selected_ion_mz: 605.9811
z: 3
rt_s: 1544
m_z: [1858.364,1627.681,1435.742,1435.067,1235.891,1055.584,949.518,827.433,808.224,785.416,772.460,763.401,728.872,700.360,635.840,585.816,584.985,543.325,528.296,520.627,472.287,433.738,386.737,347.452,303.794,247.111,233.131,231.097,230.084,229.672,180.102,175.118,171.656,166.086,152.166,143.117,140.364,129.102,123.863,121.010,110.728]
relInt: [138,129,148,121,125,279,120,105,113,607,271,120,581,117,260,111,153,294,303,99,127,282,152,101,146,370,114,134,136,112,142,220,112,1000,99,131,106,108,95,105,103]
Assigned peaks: y1 175.118 | y5 543.325 | y7 772.460 | y7++ 386.737 | y10 1055.584 | y10++ 528.296 | y12++ 635.840 | y13++ 700.360 | y14++ 728.872 | y15++ 785.416 | b2 247.111 | int. ET 231.097
Rank 1: VM(+15.99)LGETNPADSK(+14.02)PGTIR
Confidence: high
Precursor mass error: +1.0 ppm | Matched intensity: 44% | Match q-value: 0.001 | Observed mass: 1814.921 Da

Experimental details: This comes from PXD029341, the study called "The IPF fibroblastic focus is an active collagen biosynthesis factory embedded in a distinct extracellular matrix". Origin (species): Homo sapiens. Sample details: material: lung tissue, laser capture microdissected; clinical group: idiopathic pulmonary fibrosis. The protease here was trypsin. The spectra come from Q Exactive HF, and fragmentation was by HCD.